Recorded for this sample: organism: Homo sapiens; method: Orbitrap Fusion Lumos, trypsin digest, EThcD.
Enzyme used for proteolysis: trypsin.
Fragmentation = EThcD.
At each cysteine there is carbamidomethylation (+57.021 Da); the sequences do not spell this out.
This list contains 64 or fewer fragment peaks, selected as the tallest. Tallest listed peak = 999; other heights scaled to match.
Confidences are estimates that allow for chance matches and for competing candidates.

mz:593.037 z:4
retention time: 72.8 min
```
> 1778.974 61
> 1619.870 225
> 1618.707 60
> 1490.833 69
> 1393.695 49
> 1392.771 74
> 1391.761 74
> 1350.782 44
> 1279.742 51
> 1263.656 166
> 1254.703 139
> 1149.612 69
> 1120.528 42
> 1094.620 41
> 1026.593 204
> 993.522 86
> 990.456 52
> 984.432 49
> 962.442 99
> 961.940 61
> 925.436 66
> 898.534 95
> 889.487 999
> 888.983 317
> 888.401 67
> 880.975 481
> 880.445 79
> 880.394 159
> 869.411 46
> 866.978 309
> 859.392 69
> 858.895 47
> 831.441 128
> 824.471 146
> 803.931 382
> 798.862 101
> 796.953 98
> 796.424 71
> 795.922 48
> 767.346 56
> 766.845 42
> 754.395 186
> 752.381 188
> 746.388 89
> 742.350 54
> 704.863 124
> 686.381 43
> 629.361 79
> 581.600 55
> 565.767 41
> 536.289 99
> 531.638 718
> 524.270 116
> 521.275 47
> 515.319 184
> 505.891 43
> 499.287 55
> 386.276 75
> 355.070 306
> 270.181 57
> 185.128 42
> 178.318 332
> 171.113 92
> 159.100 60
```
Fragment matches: 505.891 (b13+++) | 521.275 (c4) | 565.767 (c10++) | 581.600 (b15+++) | 766.845 (c13++) | 767.346 (c13++ isotope) | 869.411 (y15++) | 925.436 (z16++) | 961.940 (c16++) | 962.442 (c16++ isotope) | 990.456 (c17++) | 1120.528 (c19++)
Sequences that fit:
- VM(+15.99)KEQGTHEGCIEQVYGLFK | probable, 90%
Molecular formula: C103H161N27O33S2 | Calculated mass: 2368.1192 Da | Share of listed intensity explained: 8% | Bonds covered: 8 of 19 | Residues whose order the peaks leave open: V1-E4, G6-G10, C11-E13, Q14-V15, L18-F19